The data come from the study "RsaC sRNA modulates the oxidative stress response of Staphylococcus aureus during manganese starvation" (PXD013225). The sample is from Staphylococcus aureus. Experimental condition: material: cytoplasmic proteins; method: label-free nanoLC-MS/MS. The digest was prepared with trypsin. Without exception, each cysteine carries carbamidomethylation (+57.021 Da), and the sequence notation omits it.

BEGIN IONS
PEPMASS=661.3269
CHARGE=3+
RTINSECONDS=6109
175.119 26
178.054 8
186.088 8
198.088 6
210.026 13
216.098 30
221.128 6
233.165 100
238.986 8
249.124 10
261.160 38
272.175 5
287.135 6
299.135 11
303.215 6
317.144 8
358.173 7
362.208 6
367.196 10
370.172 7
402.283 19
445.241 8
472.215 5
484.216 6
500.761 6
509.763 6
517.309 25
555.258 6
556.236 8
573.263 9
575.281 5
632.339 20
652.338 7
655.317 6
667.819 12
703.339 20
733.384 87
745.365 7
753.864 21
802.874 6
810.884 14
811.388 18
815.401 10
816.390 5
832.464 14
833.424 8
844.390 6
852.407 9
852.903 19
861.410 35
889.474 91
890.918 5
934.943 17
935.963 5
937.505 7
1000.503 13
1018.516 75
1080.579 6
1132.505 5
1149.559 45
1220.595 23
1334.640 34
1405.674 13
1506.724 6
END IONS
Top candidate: IFTNTANAMEGVTDDVKR
Match probability: 99%
Modified residues: none; Mass error: +0.7 ppm; Bonds covered: 16 of 17; Order not fixed by the main ion series: G11-V12
Matched peaks:
m/z 175.119: y1
m/z 303.215: y2
m/z 402.283: y3
m/z 517.309: y4
m/z 632.339: y5
m/z 733.384: y6
m/z 367.196: y6(2+)
m/z 889.474: y8
m/z 445.241: y8(2+)
m/z 1018.516: y9
m/z 509.763: y9(2+)
m/z 1149.559: y10
m/z 575.281: y10(2+)
m/z 1220.595: y11
m/z 1334.640: y12
m/z 667.819: y12(2+)
m/z 1405.674: y13
m/z 703.339: y13(2+)
m/z 1506.724: y14
m/z 753.864: y14(2+)
m/z 810.884: y15(2+)
m/z 861.410: y16(2+)
m/z 934.943: y17(2+)
m/z 261.160: b2
m/z 362.208: b3
m/z 1000.503: y9-H2O
m/z 500.761: y9-H2O(2+)
m/z 852.407: y16-H2O(2+)
m/z 852.903: y16-NH3(2+)
m/z 815.401: b8-H2O
m/z 816.390: b8-NH3
m/z 1132.505: b11-H2O
m/z 233.165: a2
m/z 655.317: precursor-H2O(3+)
m/z 186.088: internal-AN
m/z 198.088: internal-TN-H2O
m/z 216.098: internal-TN
m/z 221.128: internal-FT-CO
m/z 249.124: internal-FT
m/z 287.135: internal-NTA
m/z 299.135: internal-TNT-H2O
m/z 317.144: internal-TNT
m/z 358.173: internal-TANA
m/z 811.388: y15(2+) M+1